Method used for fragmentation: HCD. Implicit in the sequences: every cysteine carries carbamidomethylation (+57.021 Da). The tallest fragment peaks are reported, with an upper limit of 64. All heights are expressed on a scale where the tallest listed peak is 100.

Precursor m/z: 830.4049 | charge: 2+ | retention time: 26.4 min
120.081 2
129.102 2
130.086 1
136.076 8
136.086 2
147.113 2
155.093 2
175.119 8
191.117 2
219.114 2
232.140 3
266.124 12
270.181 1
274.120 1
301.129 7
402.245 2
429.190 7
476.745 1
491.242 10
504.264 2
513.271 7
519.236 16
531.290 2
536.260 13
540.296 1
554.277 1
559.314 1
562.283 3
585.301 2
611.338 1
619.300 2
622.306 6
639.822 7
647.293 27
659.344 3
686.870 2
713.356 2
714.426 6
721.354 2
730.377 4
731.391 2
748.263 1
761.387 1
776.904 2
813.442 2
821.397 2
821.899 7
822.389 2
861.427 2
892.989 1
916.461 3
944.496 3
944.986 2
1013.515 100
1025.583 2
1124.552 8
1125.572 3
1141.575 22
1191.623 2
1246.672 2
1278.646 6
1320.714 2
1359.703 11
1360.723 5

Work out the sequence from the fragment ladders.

The precursor at m/z 830.4049, charge 2+, has a neutral mass of 1658.795 Da.

We read the y series from the C-terminus, starting from water plus a proton (19.018):
y1 175.119: +156.101 = R
y2 232.140: +57.021 = G
y4 402.245: +170.105 = a mass that would fit A + V, or G + L/I
y5 531.290: +129.045 = E
y6 659.344: +128.054 = Q
y7 730.377: +71.033 = A
y8 916.461: +186.084 = W
y9 1013.515: +97.054 = P
y10 1141.575: +128.060 = Q
y11 1278.646: +137.071 = H
Subtract the last y ion from the whole peptide (MH+): 381.16 = an unread stretch

Stepping through the b ions from the N-terminus, beginning from a proton (1.007):
b2 219.114: +218.107 = a mass that would fit A + F
b4 519.236: +300.122 = a mass that would fit H + Y, or N + W
b5 647.293: +128.057 = Q

Given the precursor mass, the b ion at 219.114 and the y ion at 1278.646 break bonds that are 163.05 apart: Y

Combined: (218.107 Da)YHQPWAQE(170.105 Da)GR. These steps give only the mass of each gap.

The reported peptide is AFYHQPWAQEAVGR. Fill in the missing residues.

Gap 218.107 -> AF (218.106)
Gap 170.105 -> AV (170.106)
Whole peptide: calculated 1658.795 Da, measured 1658.795.

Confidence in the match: confident
Ions assigned:
  120.081 imm(F)
  136.076 imm(Y)
  175.119 y1
  191.117 a2
  219.114 b2
  232.140 y2
  266.124 int. HQ
  301.129 int. YH
  402.245 y4
  429.190 int. YHQ
  491.242 a4
  513.271 y5-18
  519.236 b4
  531.290 y5
  562.283 y10-18^2
  619.300 a5
  639.822 y11^2
  647.293 b5
  659.344 y6
  713.356 y7-17
  721.354 y12^2
  730.377 y7
  821.397 prec-18^2
  821.899 prec-17^2
  916.461 y8
  1013.515 y9
  1124.552 y10-17
  1141.575 y10
  1278.646 y11